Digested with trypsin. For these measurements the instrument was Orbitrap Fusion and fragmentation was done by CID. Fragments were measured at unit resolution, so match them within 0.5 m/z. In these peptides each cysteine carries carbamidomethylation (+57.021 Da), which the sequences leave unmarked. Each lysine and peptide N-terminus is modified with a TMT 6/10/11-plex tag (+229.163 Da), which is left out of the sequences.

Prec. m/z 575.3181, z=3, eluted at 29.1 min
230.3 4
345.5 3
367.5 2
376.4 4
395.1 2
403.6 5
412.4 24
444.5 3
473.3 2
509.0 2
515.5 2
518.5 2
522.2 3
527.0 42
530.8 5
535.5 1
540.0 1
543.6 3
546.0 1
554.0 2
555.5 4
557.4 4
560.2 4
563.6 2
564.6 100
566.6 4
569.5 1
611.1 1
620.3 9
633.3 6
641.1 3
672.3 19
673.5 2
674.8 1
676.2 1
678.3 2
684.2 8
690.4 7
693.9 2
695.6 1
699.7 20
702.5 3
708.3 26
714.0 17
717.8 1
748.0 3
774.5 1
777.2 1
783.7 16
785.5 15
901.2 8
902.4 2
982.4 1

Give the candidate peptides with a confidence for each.
DVIDGGDQYRK
Reliability: 99%

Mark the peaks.
376.4 y1 +K | 412.4 y4^2+ +QYR | 527.0 y7^2+ +GGD | 641.1 y9^2+ +ID | 690.4 y10^2+ +V | 444.5 b2 +DV | 557.4 b3 +I | 672.3 b4 +D | 673.5 b4 13C

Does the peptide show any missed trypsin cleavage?
The missed-cleavage count is 1, with no cut after R10.